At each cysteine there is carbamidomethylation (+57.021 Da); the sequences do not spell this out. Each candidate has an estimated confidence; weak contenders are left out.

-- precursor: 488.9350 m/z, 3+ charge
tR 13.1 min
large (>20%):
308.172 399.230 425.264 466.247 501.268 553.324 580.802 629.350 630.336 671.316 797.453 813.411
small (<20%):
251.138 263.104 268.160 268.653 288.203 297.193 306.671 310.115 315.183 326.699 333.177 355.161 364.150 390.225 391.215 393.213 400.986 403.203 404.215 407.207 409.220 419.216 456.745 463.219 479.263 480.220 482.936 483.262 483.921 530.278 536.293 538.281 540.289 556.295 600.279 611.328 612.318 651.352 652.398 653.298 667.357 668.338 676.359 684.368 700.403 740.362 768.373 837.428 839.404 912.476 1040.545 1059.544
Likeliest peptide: LSRPTEEVQHLR [0.99]
Modified residues: none
Elemental formula: C62H105N21O20
Precursor error: -0.9 ppm
Explained intensity: 22%
Backbone bonds with an ion: 6 of 11
Order not fixed by the main ion series: S2-E6, L11-R12
Annotated peaks: 268.653 y4-NH3++ | 288.203 y2+ | 326.699 y5++ | 391.215 y6++ | 407.207 b7++ | 425.264 y3+ | 456.745 b8++ | 482.936 prec-H2O+++ | 483.262 prec-NH3+++ | 536.293 y4-NH3+ | 553.324 y4+ | 652.398 y5+ | 667.357 y11-H2O++ | 676.359 y11++ | 684.368 b6+ | 813.411 b7+ | 912.476 b8+ | 1040.545 b9+
Likely co-fragmented peptide: AHVTFDPAKPAGEK, 3+, precursor 489.92. Ions: 308.172 b3+ | 333.177 y3+ | 404.215 y4+ | 409.220 b4+ | 501.268 y5+ | 671.316 b6+ | 700.403 y7+ | 768.373 b7+ | 797.453 y8+ | 839.404 b8+ | 1059.544 y10+

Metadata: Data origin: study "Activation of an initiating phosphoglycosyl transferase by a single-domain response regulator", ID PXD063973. The sample is from Myxococcus xanthus DK 1622. The sample: strain: DK1622 background; material: cells. Protein cleavage by trypsin. Instrument and fragmentation method: Orbitrap Exploris 480, HCD.